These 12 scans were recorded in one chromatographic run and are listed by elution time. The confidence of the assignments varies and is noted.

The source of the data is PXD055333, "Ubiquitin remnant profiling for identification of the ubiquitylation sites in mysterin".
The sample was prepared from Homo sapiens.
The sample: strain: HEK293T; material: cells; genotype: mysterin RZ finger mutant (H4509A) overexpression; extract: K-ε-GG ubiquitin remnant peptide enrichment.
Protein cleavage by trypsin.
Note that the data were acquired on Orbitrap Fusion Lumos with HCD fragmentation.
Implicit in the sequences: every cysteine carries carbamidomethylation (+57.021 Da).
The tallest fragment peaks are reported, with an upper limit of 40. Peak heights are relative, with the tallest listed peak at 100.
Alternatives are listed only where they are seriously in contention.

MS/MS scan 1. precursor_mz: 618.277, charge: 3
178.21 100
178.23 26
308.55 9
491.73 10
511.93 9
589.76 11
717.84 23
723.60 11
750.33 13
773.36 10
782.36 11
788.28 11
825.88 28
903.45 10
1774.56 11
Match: DSSEDDISRSENEK(gg)K
Estimated probability: 0.55
Close rivals: anything else (0.45)
Precursor neutral mass: 1851.809 Da
Peak labels: 717.84 y11++, 773.36 y12-H2O++, 782.36 y12++, 825.88 y13++

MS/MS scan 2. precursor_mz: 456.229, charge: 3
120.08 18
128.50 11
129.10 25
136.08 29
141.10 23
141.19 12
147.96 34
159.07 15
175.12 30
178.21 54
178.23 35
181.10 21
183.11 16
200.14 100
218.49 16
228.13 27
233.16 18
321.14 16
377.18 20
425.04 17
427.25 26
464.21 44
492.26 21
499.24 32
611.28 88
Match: NIAASGK(gg)FSSDR
Estimated probability: 0.99
Modified residues: a diglycine remnant of ubiquitin on K7 | Calculated mass: 1365.6637 Da | Protein: Glycogen phosphorylase, liver form (PYGL, P06737) | Location: 805-816 | Precursor neutral mass: 1365.665 Da
Peak labels: 120.08 imm(F), 159.07 AS internal, 175.12 y1, 200.14 a2, 228.13 b2, 377.18 y3, 464.21 y4, 499.24 y8++, 611.28 y5

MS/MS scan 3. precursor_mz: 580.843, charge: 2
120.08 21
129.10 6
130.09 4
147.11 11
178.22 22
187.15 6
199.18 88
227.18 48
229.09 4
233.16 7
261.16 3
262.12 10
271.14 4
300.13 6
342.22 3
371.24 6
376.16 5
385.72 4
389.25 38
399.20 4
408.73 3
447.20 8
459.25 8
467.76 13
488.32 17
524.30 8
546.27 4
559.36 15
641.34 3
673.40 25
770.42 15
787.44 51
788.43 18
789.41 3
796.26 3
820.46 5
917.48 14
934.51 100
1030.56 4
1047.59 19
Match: ILFNNAVK(gg)K
Estimated probability: 0.99
Modified residues: a diglycine remnant of ubiquitin on K8 | Calculated mass: 1159.6713 Da | Protein: Asparagine synthetase [glutamine-hydrolyzing] (ASNS, P08243) | Location: 237-245 | Precursor neutral mass: 1159.671 Da
Peak labels: 120.08 imm(F), 129.10 y1-H2O, 130.09 y1-NH3, 147.11 y1, 199.18 a2, 227.18 b2, 229.09 NN internal, 233.16 LF-CO internal, 261.16 LF internal, 262.12 FN internal, 300.13 NNA internal, 371.24 y2-H2O, 376.16 FNN internal, 385.72 y6-NH3++, 389.25 y2, 399.20 NNAV internal, 447.20 FNNA internal, 459.25 y7-NH3++, 467.76 y7++, 488.32 y3, 524.30 y8++, 559.36 y4, 673.40 y5, 770.42 y6-NH3, 787.44 y6, 917.48 y7-NH3, 934.51 y7, 1030.56 y8-NH3, 1047.59 y8

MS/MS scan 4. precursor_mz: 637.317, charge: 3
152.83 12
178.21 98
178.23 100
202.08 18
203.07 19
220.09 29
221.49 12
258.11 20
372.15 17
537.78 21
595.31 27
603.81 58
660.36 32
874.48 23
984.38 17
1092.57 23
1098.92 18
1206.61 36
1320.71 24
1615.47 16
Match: RLK(gg)SSTSFANIQENSN
Estimated probability: 0.90
Modified residues: a diglycine remnant of ubiquitin on K3 | Calculated mass: 1908.9290 Da | Protein: Osteopetrosis-associated transmembrane protein 1 (OSTM1, Q86WC4) | Location: 319-334 | Precursor neutral mass: 1908.929 Da
Peak labels: 202.08 y2-H2O, 203.07 y2-NH3, 220.09 y2, 258.11 QE internal, 372.15 QEN internal, 537.78 b9-H2O++, 595.31 b10-NH3++, 603.81 b10++, 660.36 b11++, 874.48 b7, 1092.57 b9, 1206.61 b10

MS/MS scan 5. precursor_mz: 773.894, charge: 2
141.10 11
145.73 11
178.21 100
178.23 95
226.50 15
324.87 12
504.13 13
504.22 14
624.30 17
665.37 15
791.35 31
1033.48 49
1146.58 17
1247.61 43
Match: LWTIK(gg)NNECVR
Estimated probability: 0.90
Modified residues: a diglycine remnant of ubiquitin on K5 | Calculated mass: 1545.7722 Da | Protein: Transducin beta-like protein 3 (TBL3, Q12788) | Location: 589-599 | Precursor neutral mass: 1545.773 Da
Peak labels: 624.30 y9++, 791.35 y6, 1033.48 y7, 1146.58 y8, 1247.61 y9

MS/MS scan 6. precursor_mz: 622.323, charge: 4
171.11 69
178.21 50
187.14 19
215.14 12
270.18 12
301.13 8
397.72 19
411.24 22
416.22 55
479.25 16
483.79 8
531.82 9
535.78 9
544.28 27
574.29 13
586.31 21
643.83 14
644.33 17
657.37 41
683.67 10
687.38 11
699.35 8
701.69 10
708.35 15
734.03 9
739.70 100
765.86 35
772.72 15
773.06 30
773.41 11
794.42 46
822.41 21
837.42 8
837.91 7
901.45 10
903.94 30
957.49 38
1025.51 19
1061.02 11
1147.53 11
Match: AVVPAK(gg)YLDEDTIYHLQPSGR
Estimated probability: 0.99
Modified residues: a diglycine remnant of ubiquitin on K6 | Calculated mass: 2485.2601 Da | Protein: S-adenosylmethionine synthase isoform type-2 (MAT2A, P31153) | Location: 229-249 | Precursor neutral mass: 2485.263 Da
Peak labels: 171.11 b2, 187.14 TI-CO internal, 215.14 TI internal, 270.18 b3, 301.13 YH internal, 397.72 y7++, 411.24 PAK(gg) internal, 416.22 y4, 479.25 y8++, 544.28 y5, 574.29 PAK(gg)Y internal, 586.31 y10++, 643.83 y11++, 644.33 y11++ 13C, 657.37 y6, 683.67 y16+++, 687.38 PAK(gg)YL internal, 699.35 y12-H2O++, 708.35 y12++, 739.70 y18+++, 765.86 y13++, 772.72 y19+++, 773.06 y19+++ 13C, 794.42 y7, 822.41 y14++, 903.94 y15++, 957.49 y8

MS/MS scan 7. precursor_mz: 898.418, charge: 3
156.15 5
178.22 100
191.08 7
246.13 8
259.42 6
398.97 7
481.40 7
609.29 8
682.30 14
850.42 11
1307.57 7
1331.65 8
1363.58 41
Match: MK(gg)MKPDIVCIPDDADMGTADSLR
Estimated probability: 0.30
Close rivals: MKMK(gg)PDIVCIPDDADMGTADSLR (0.30); anything else (0.40)
The peaks do not settle the modification site.
Precursor neutral mass: 2692.232 Da
Peak labels (best match): 609.29 b9++, 682.30 y13++, 850.42 y8, 1363.58 y13

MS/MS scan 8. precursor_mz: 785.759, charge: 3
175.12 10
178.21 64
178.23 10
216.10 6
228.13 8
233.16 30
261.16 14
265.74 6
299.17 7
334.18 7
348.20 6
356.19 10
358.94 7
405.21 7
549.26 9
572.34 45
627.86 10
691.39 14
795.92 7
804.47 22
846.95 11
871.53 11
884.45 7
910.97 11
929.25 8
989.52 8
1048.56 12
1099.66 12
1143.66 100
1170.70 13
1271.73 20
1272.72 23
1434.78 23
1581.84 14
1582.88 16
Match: IFSAVQQFYQPK(gg)IQQFLR
Estimated probability: 0.99
Modified residues: a diglycine remnant of ubiquitin on K12 | Calculated mass: 2354.2535 Da | Protein: Fanconi anemia group I protein (FANCI, Q9NVI1) | Location: 915-932 | Precursor neutral mass: 2354.255 Da
Peak labels: 175.12 y1, 228.13 VQ internal, 233.16 a2, 261.16 b2, 299.17 AVQ internal, 348.20 b3, 356.19 VQQ internal, 405.21 FSAV internal, 572.34 y8++, 627.86 y9-NH3++, 691.39 y5, 804.47 y6, 846.95 y12-NH3++, 910.97 y13-NH3++, 1143.66 y8, 1271.73 y9, 1272.72 y9 13C, 1434.78 y10, 1581.84 y11

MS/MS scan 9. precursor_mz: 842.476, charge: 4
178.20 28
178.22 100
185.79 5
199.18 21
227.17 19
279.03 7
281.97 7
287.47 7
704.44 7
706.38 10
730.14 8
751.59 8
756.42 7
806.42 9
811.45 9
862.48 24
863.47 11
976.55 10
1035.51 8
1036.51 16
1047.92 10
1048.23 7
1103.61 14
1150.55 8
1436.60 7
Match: LLLETCQNELKPGSVLLLK(gg)QIGVFSPSLR
Estimated probability: 0.40
Close rivals: LLLETCQNELK(gg)PGSVLLLKQIGVFSPSLR (0.15); anything else (0.45)
The peaks do not settle the modification site.
Precursor neutral mass: 3365.875 Da
Peak labels (best match): 199.18 a2, 227.17 b2, 706.38 y6, 862.48 y8, 1103.61 y10

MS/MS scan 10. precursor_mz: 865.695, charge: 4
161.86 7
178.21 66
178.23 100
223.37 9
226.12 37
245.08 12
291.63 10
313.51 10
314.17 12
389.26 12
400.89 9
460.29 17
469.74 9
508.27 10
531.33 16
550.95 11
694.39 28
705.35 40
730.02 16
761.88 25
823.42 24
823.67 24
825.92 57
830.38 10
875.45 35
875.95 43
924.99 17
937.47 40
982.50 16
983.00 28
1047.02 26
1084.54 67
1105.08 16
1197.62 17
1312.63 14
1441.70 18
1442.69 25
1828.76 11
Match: GLPQLGTLGAGNHYAEIQVVDEIFNEYAAK(gg)K
Estimated probability: 0.90
Modified residues: a diglycine remnant of ubiquitin on K30 | Calculated mass: 3458.7470 Da | Protein: RNA-splicing ligase RtcB homolog (RTCB, Q9Y3I0) | Location: 215-245 | Precursor neutral mass: 3458.751 Da
Peak labels: 314.17 AEI internal, 389.26 y2, 460.29 y3, 531.33 y4, 694.39 y5, 761.88 y12-H2O++, 823.42 y6, 875.45 y14-H2O++, 875.95 y14-NH3++, 937.47 y7, 1084.54 y8, 1197.62 y9, 1441.70 y11

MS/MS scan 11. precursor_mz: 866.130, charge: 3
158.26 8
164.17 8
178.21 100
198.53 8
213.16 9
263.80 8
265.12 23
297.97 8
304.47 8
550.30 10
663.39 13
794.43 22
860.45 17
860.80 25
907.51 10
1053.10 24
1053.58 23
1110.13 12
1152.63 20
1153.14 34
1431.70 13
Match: EYSLEEVKELLNK(gg)LMLMSGKK
Estimated probability: 0.50
Close rivals: EYSLEEVK(gg)ELLNKLMLMSGKK (0.40)
The peaks do not settle the modification site.
Protein: E3 ubiquitin-protein ligase RNF213 (RNF213, Q63HN8) | Location: 1579-1599 | Precursor neutral mass: 2595.368 Da
Peak labels (best match): 265.12 a2, 550.30 y5, 663.39 y6, 794.43 y7, 860.45 precursor-NH3+++, 907.51 y8, 1152.63 y19++, 1153.14 y19++ 13C

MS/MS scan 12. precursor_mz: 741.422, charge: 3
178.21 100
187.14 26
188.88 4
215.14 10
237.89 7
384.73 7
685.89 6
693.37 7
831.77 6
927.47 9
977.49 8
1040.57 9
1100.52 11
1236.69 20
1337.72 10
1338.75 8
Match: TILALMK(gg)TPVLFDIYEIK
Estimated probability: 0.90
Modified residues: a diglycine remnant of ubiquitin on K7 | Calculated mass: 2221.2432 Da | Protein: Annexin A11 (ANXA11, P50995) | Location: 265-282 | Precursor neutral mass: 2221.244 Da
Peak labels: 187.14 a2, 215.14 b2, 927.47 y7, 1040.57 y8, 1236.69 y10, 1337.72 y11